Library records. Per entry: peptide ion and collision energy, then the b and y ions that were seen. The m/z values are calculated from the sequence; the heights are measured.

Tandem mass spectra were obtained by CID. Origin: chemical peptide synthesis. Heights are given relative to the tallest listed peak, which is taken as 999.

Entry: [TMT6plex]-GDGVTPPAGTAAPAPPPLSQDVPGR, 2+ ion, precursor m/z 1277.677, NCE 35
[1162.621 999](y11) [1330.711 909](y13) [1895.997 839](y20) [1392.732 609](b14) [1224.642 599](b12) [659.356 470](b5) [948.502 330](y20^2) [1153.605 230](b11) [558.308 220](b4) [1401.749 220](y14)
[428.262 210](y4) [402.219 190](b2) [1630.855 150](y17) [1065.569 130](y10) [1997.045 130](y21) [1472.786 120](y15) [924.499 110](b8) [1798.945 110](y19) [459.240 90](b3) [1082.568 80](b10)
[968.516 70](y9) [1573.833 70](y16) [758.379 60](y7) [981.520 60](b9) [1233.659 60](y12) [1701.892 50](y18) [543.289 30](y5) [671.347 30](y6) [1489.785 30](b15) [1796.974 30](b18)
[756.409 20](b6) [1321.695 20](b13) [853.462 10](b7) [871.463 10](y8) [999.026 10](y21^2) [1586.838 10](b16) [1884.006 10](b19)

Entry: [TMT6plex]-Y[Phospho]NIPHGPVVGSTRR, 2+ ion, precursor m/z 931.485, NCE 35
[700.327 999](b3) [1162.644 789](y11) [672.339 559](b10^2) [587.243 509](b2) [844.430 220](b13^2) [1286.650 170](b9) [991.460 160](b6) [797.380 150](b4) [871.511 140](y8) [1687.852 120](b13)
[576.321 100](y5) [1187.581 100](b8) [473.200 90](b1) [1275.728 90](y12) [934.439 70](b5) [675.390 60](y6) [695.389 60](y13^2) [774.458 50](y7) [1065.591 50](y10) [581.826 40](y11^2)
[1389.771 40](y13) [519.300 30](y4) [715.855 30](b11^2) [1343.671 30](b10) [387.733 20](y7^2) [432.268 20](y3) [638.368 20](y12^2) [766.379 20](b12^2) [331.220 10](y2) [643.828 10](b9^2)
[1531.751 10](b12)

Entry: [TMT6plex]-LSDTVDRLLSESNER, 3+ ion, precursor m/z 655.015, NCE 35
[709.865 999](y12^2) [552.294 579](y9^2) [545.313 539](b3) [860.456 280](b6) [894.962 270](b14^2) [729.904 240](b11^2) [721.311 200](y6) [505.237 160](y4) [830.441 160](b13^2) [810.895 150](y14^2)
[508.782 140](b7^2) [621.866 120](b9^2) [834.395 110](y7) [947.479 100](y8) [634.279 80](y5) [745.429 80](b5) [773.420 60](b12^2) [343.254 50](b1) [646.361 50](b4) [565.324 40](b8^2)
[665.382 40](b10^2) [609.807 30](y10^2) [767.379 30](y13^2) [430.286 20](b2) [418.204 10](y3)

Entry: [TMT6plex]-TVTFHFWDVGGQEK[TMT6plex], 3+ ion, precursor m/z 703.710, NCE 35
[633.377 999](y3) [747.420 799](y5) [632.322 699](b8^2) [408.234 470](b5^2) [481.768 470](b6^2) [846.488 280](y6) [961.515 240](y7) [802.907 220](b12^2) [678.402 210](b4) [681.856 210](b9^2)
[815.461 190](b5) [867.428 190](b13^2) [505.318 180](y2) [690.398 180](y4) [962.530 180](b6) [738.877 170](b11^2) [710.367 150](b10^2) [376.276 130](y1) [1147.594 130](y8) [574.301 120](y8^2)
[1148.609 80](b7) [531.334 40](b3) [647.835 40](y9^2) [1294.663 30](y9) [716.365 20](y10^2) [789.899 20](y11^2) [430.286 10](b2) [1263.636 10](b8)

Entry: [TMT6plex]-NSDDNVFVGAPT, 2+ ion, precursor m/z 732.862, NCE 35
[1248.606 999](b10) [1120.547 310](b8) [217.118 200](y2) [1021.479 140](b7) [1121.511 140](y11) [874.410 110](b6) [345.177 100](y4) [444.245 70](y5) [591.314 70](y6) [1177.569 40](b9)
[661.299 30](b4) [690.382 20](y7) [288.155 10](y3)

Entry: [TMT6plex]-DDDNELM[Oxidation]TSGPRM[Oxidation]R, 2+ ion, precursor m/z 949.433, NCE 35
[931.421 999](b6) [777.338 636](y13^2) [575.308 545](y4) [460.224 363](b2) [719.824 272](y12^2) [818.337 182](b5) [1323.557 182](b10) [345.197 91](b1) [1438.641 91](y12)

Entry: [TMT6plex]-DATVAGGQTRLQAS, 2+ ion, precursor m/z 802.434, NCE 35
[714.394 999](b12^2) [988.517 759](y10) [749.912 639](b13^2) [917.480 500](y9) [616.350 470](b4) [687.387 450](b5) [1259.670 450](y13) [517.282 390](b3) [345.197 360](b1) [1087.585 290](y11)
[593.823 260](b10^2) [1188.633 260](y12) [416.234 190](b2) [929.489 190](b8) [744.409 180](b6) [860.458 150](y8) [650.365 90](b11^2) [675.378 80](y6) [1030.537 60](b9) [574.331 50](y5)
[1186.638 30](b10) [1299.722 30](b11) [544.296 20](y11^2) [594.820 10](y12^2)

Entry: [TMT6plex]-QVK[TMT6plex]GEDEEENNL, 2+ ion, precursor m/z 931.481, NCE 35
[865.934 999](b11^2) [558.327 480](b6^2) [808.912 370](b10^2) [751.891 360](b9^2) [687.369 260](b8^2) [1115.646 180](b6) [622.848 130](b7^2) [814.555 60](b3) [1000.619 60](b5) [752.870 30](y11^2)
[1244.689 30](b7) [457.297 20](b2) [871.577 20](b4) [1373.731 20](b8) [1502.774 20](b9) [360.188 10](y3) [703.336 10](y10^2) [747.316 10](y6) [862.342 10](y7) [1405.664 10](y10)
[1616.817 10](b10)

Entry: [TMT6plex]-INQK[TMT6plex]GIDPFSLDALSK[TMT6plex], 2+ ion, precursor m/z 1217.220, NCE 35
[1227.746 999](b7) [1206.693 539](y9) [647.429 360](y4) [1112.719 150](b6) [1787.010 150](b12) [942.614 120](b4) [894.009 100](b12^2) [1046.096 100](y15^2) [463.308 90](y2) [999.635 90](b5)
[1321.720 90](y10) [762.456 70](y5) [962.572 70](y7) [1491.826 70](y12) [929.527 60](b13^2) [576.392 40](y3) [376.276 30](y1) [875.540 30](y6) [986.069 30](b14^2) [1471.867 30](b9)
[1971.132 30](b14) [457.297 20](b2) [585.356 20](b3) [925.045 20](y13^2) [1029.585 20](b15^2) [1109.640 20](y8) [1671.983 20](b11) [1858.047 20](b13) [989.075 10](y14^2) [1434.804 10](y11)
[1558.899 10](b10)

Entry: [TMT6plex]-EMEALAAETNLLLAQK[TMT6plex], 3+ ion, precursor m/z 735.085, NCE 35
[504.334 999](y2) [575.371 906](y3) [376.276 685](y1) [688.456 518](y4) [801.540 278](y5) [914.624 167](y6) [690.333 130](b4) [874.454 130](b6) [945.491 111](b7) [803.417 92](b5)
[457.815 74](y6^2) [490.253 74](b2) [619.296 74](b3) [700.919 74](y11^2) [1074.534 74](b8) [359.213 37](b1) [629.882 37](y9^2) [665.401 37](y10^2) [1028.667 37](y7) [1402.708 37](b11)
[401.273 19](y5^2) [565.361 19](y8^2) [923.021 19](y15^2) [1175.582 19](b9)

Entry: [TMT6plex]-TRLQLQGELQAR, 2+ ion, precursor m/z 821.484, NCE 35
[1155.648 999](y10) [487.299 781](y4) [698.909 563](b10^2) [801.421 527](y7) [734.428 345](b11^2) [1467.848 327](b11) [673.363 145](y6) [1396.811 127](b10) [634.880 109](b9^2) [656.378 109](y11^2)
[728.462 109](b4) [914.505 109](y8) [969.604 109](b6) [1026.626 73](b7) [1042.564 73](y9) [1268.752 73](b9) [331.218 54](b1) [600.403 54](b3) [841.546 54](b5) [374.215 18](y3)
[616.341 18](y5)

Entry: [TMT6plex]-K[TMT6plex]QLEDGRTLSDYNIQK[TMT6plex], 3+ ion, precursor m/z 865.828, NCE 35
[762.423 999](y11^2) [1072.640 549](b5) [894.525 450](y5) [851.480 440](b11^2) [819.936 150](y12^2) [376.276 100](y1) [1110.605 90](b15^2) [957.613 80](b4) [990.034 80](b13^2) [504.334 60](y2)
[536.824 60](b5^2) [587.428 60](b1) [731.461 60](y4) [828.571 60](b3) [1046.576 60](b14^2) [1096.584 60](y7) [617.418 50](y3) [643.385 50](b7^2) [715.487 50](b2) [733.912 40](y10^2)
[1209.668 40](y8) [447.766 30](y5^2) [693.909 30](b8^2) [750.451 30](b9^2) [933.012 30](b12^2) [940.999 30](y14^2) [479.310 20](b4^2) [793.967 20](b10^2) [1285.763 20](b7) [1310.715 20](y9)
[1523.838 20](y11) [505.279 10](y6^2) [655.861 10](y9^2) [884.457 10](y13^2) [1009.552 10](y6) [1701.954 10](b11)

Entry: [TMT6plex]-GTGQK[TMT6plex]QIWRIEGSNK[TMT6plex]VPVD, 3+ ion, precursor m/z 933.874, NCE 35
[814.952 999](y12^2) [878.517 428](b11^2) [1235.729 206](b16^2) [1186.194 143](b15^2) [757.454 127](b9^2) [1044.589 127](y8) [1007.565 95](b14^2) [1171.720 63](b7) [1257.216 63](y18^2) [1286.715 63](y10)
[586.364 48](b7^2) [900.535 48](y6) [1206.692 48](y17^2) [529.822 32](b6^2) [679.403 32](b8^2) [721.912 32](y11^2) [813.996 32](b10^2) [871.494 32](y13^2) [907.028 32](b12^2) [1058.636 32](b6)
[1173.631 32](y9) [1178.181 32](y16^2) [330.166 16](y3) [950.544 16](b13^2) [987.567 16](y7) [1114.152 16](y15^2) [1357.799 16](b8)

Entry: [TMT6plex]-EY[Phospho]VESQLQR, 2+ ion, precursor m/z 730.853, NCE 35
[830.353 999](b4) [631.352 899](y5) [359.213 490](b1) [1286.587 410](b8) [701.311 320](b3) [1045.444 300](b6) [1158.528 300](b7) [416.262 250](y3) [1102.493 250](y8) [602.242 180](b2)
[544.320 160](y4) [760.395 160](y6) [859.463 160](y7) [430.235 130](y7^2) [303.178 70](y2) [917.385 70](b5) [551.750 10](y8^2)